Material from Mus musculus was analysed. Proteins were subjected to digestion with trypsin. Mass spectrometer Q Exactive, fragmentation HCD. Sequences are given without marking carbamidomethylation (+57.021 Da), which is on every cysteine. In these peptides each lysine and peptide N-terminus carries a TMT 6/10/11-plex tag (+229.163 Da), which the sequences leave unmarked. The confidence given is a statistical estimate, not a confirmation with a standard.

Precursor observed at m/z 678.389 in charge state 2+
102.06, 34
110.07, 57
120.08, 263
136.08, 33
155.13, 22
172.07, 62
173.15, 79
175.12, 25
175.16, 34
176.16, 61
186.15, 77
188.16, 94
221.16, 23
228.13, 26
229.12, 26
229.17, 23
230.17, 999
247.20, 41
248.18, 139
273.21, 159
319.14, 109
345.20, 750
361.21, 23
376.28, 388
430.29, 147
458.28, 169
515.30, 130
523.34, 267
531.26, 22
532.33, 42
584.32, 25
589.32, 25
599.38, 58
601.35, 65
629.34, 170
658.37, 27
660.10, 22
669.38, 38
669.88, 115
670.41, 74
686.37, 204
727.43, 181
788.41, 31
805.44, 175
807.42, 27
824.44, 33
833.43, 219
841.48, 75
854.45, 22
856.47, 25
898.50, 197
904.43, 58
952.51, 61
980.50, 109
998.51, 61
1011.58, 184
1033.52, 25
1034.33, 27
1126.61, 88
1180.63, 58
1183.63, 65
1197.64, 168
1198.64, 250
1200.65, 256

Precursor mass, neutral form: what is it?
Computed: 1354.763 Da. Method: (m/z − 1.00728) × 2.

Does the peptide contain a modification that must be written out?
Negative.

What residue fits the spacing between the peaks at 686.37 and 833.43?
Delta = 147.06; match: phenylalanine (F) (residue mass 147.07).

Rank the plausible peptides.
DLGNGFFK
Assignment confidence: very high

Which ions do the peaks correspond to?
y1 376.28 | y2 523.34 | y3 670.41 | y4 727.43 | y5 841.48 | y6 898.50 | y7 1011.58 | b1 345.20 | b2 458.28 | b3 515.30 | b4 629.34 | b5 686.37 | b6 833.43 | b7 980.50 | y5-NH3 824.44 | a2 430.29 | a4 601.35 | a5 658.37 | a6 805.44 | a7 952.51 | prec-H2O^2 669.38 | prec-NH3^2 669.88 | internal-GN 172.07 | internal-NGF 319.14 | imm F 120.08 | intact tag 230.17

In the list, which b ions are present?
b1, b2, b3, b4, b5, b6 and b7.